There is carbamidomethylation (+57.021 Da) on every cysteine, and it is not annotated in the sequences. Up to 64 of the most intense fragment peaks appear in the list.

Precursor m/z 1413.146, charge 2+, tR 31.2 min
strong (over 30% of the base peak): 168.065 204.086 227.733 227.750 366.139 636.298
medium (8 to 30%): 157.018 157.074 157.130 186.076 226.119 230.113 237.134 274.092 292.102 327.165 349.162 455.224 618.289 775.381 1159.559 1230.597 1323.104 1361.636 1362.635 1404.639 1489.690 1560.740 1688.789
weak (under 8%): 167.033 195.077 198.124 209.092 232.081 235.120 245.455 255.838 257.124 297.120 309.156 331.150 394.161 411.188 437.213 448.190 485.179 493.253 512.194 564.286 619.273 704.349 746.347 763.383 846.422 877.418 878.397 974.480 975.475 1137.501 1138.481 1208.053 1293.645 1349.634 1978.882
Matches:
1. NPHVQQAAQNAAMGAAQGAMNQPQTQY (0.99)
Calculated mass: 2824.2769 Da | Share of listed intensity explained: 33% | Backbone bonds with an ion: 14 of 26 | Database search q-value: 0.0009 | Residues whose order the peaks leave open: N1-H3, V4-Q6, N10-A11, G14-A15, G18-M20, N21-Q22, P23-Q24, T25-Y27
Peak annotations:
195.077 b2-NH3
257.124 int. NAA
309.156 int. PQT-H2O
327.165 int. PQT
331.150 b3-H2O
349.162 b3
394.161 y3-NH3
411.188 y3
455.224 int. QPQT
493.253 int. HVQQ
618.289 y5-H2O
619.273 y5-NH3
636.298 y5
704.349 b6
746.347 y6-H2O
775.381 b7
846.422 b8
878.397 y7
974.480 b9
1137.501 y10
1159.559 b11
1208.053 b24 2+
1230.597 b12
1361.636 b13
1362.635 b13 isotope
1404.639 precursor-NH3 2+
1489.690 b15
1560.740 b16
1688.789 b17

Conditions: Peptides were produced with trypsin as the protease. The peptide ions were fragmented by HCD.